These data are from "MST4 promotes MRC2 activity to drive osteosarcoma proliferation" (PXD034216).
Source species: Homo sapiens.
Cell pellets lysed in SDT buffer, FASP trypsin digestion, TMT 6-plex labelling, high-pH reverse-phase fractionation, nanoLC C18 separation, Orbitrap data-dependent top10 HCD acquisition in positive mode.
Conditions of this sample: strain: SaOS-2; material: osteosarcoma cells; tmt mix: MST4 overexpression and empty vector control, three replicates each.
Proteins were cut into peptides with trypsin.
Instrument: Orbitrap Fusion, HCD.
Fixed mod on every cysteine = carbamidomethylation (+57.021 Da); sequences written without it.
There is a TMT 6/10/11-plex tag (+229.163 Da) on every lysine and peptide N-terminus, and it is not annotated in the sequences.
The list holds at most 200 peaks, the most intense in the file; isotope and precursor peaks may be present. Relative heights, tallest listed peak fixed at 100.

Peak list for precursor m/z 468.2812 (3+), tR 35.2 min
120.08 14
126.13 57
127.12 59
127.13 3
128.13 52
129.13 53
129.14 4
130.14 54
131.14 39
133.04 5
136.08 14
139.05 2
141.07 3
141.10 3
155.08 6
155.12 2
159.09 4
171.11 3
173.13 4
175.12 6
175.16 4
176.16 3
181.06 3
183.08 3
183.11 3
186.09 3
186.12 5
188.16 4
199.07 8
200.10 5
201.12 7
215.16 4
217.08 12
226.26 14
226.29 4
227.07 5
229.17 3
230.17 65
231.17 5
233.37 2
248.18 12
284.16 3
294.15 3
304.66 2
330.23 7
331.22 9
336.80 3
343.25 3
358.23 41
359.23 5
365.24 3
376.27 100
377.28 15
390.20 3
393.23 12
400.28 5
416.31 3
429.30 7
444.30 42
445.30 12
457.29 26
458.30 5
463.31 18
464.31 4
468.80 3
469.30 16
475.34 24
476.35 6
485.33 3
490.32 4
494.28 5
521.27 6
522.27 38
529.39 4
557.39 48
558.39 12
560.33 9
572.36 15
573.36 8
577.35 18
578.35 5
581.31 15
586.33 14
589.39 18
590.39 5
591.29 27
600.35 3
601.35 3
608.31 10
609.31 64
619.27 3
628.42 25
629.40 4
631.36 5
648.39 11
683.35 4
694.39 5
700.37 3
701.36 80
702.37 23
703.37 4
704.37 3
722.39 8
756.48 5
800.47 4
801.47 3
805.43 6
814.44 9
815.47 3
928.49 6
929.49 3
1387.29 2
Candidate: QVEDLNVK - 99%
Mods: only the fixed ones | Calculated monoisotopic mass: 1401.8233 Da | Intensity explained: 55% | Bonds covered: 7 of 7 | From protein: Hyaluronan mediated motility receptor (HMMR, O75330) | Location: 285-292 | Neutral mass: 1401.822 Da | Stretches of unproven order: none
Ion assignments: y1 (376.27), b4 (701.36), intact tag (230.17), tag reporter (127.12), tag reporter (126.13), tag reporter (130.14), tag reporter (129.13), tag reporter (128.13), b1 (358.23), tag reporter (131.14), b2 (457.29), y2 (475.34), b4 13C (702.37), y3 (589.39), y3-NH3 (572.36), y1 13C (377.28), b3 (586.33), b5 (814.44), y3-NH3 13C (573.36), a1 (330.23), a2 (429.30), y2 13C (476.35), b6 (928.49), y3 13C (590.39), intact tag 13C (231.17), b2 13C (458.30), b1 13C (359.23), y5-NH3 (800.47), b4 13C2 (703.37), b4-H2O (683.35), tag reporter (129.14), b4 13C3 (704.37), tag reporter (127.13), y5-NH3 13C (801.47)